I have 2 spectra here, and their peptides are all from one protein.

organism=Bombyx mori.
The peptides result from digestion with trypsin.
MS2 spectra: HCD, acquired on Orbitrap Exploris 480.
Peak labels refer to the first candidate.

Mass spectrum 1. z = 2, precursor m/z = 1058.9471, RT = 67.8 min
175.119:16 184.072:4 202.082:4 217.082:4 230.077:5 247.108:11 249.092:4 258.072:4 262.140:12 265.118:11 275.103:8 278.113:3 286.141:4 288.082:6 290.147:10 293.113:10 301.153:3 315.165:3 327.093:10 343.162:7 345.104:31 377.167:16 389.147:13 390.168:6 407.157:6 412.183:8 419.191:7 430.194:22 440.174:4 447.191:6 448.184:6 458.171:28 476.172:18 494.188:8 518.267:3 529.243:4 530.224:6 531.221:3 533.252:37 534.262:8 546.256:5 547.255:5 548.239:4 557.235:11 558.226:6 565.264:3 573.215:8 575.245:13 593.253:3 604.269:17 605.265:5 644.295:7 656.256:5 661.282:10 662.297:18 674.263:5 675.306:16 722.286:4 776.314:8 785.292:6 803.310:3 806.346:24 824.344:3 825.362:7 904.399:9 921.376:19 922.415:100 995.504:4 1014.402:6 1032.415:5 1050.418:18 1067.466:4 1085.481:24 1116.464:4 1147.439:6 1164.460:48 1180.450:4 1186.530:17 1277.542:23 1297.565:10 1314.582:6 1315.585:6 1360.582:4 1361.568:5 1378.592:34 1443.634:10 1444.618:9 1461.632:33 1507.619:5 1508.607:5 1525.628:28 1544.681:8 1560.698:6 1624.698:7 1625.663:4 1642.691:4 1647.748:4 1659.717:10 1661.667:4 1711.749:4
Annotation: 230.077 -> internal-N[Deamidated]GG; 262.140 -> y2; 286.141 -> internal-GID; 288.082 -> b3; 327.093 -> b4-H2O; 343.162 -> internal-N[Deamidated]GGI; 345.104 -> b4; 377.167 -> y3; 390.168 -> internal-PYE; 440.174 -> b5-H2O; 447.191 -> internal-PYEG; 533.252 -> y5; 546.256 -> internal-PYEGV; 573.215 -> b6; 644.295 -> y6-H2O; 656.256 -> b7-H2O; 661.282 -> internal-PYEGVD; 662.297 -> y6; 674.263 -> b7; 785.292 -> b8-H2O; 803.310 -> b8; 825.362 -> y7; 904.399 -> y8-H2O; 922.415 -> y8; 1014.402 -> b10-H2O; 1032.415 -> b10; 1050.418 -> precursor-NH3 2+; 1067.466 -> y9-H2O; 1085.481 -> y9; 1186.530 -> y10; 1297.565 -> y11-NH3; 1314.582 -> y11; 1315.585 -> y11 iso1; 1443.634 -> y12; 1544.681 -> y13; 1642.691 -> y14-NH3; 1659.717 -> y14
Putative IDs:
1. DN[Deamidated]GGIDTEQTYPYEGVDDK, 85%

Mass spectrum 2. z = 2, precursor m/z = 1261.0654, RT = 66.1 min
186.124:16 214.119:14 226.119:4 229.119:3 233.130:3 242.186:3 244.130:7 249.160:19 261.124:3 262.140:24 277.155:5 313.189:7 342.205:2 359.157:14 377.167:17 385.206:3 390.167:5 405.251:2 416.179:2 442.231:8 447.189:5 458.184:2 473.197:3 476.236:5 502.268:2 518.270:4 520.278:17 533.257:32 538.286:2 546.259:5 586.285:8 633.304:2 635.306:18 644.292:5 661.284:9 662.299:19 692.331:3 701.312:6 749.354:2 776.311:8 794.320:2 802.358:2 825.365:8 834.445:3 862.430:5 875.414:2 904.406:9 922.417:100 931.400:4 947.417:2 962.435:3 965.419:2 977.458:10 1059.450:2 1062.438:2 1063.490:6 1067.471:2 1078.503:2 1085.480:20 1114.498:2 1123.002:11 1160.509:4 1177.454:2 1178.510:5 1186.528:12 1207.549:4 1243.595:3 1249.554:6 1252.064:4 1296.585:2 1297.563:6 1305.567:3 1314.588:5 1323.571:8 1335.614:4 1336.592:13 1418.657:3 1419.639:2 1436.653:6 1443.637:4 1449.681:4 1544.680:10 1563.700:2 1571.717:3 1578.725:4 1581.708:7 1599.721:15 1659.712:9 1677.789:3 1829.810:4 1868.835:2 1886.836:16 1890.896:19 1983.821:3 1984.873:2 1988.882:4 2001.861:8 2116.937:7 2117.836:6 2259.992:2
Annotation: 229.119 -> internal-ID; 233.130 -> internal-YP-CO; 242.186 -> internal-IK; 244.130 -> y2-H2O; 249.160 -> a2; 261.124 -> internal-YP; 262.140 -> y2; 277.155 -> b2; 359.157 -> y3-H2O; 377.167 -> y3; 390.167 -> internal-PYE; 405.251 -> b3; 416.179 -> internal-KDN[Deamidated]G; 447.189 -> internal-PYEG; 476.236 -> y4; 502.268 -> b4-H2O; 520.278 -> b4; 533.257 -> y5; 546.259 -> internal-PYEGV; 635.306 -> b5; 644.292 -> y6-H2O; 661.284 -> internal-PYEGVD; 662.299 -> y6; 692.331 -> b6; 749.354 -> b7; 825.365 -> y7; 862.430 -> b8; 904.406 -> y8-H2O; 922.417 -> y8; 977.458 -> b9; 1067.471 -> y9-H2O; 1078.503 -> b10; 1085.480 -> y9; 1123.002 -> y20 2+; 1186.528 -> y10; 1207.549 -> b11; 1252.064 -> precursor-H2O 2+; 1296.585 -> y11-H2O; 1297.563 -> y11-NH3; 1314.588 -> y11; 1335.614 -> b12; 1418.657 -> b13-H2O; 1419.639 -> b13-NH3; 1436.653 -> b13; 1443.637 -> y12; 1544.680 -> y13; 1571.717 -> a14; 1581.708 -> b14-H2O; 1599.721 -> b14; 1659.712 -> y14; 1829.810 -> y16; 1868.835 -> y17-H2O; 1886.836 -> y17; 1988.882 -> b17; 2001.861 -> y18; 2259.992 -> b20
Putative IDs:
1. YIKDN[Deamidated]GGIDTEQTYPYEGVDDK, 99%

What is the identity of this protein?
Fibroinase (Q6T9Z7).

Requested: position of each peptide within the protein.
YIKDNGGIDTEQTYPYEGVDDK (199-220), DNGGIDTEQTYPYEGVDDK (202-220).

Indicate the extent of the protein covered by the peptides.
6% of the sequence (22 out of 341 residues).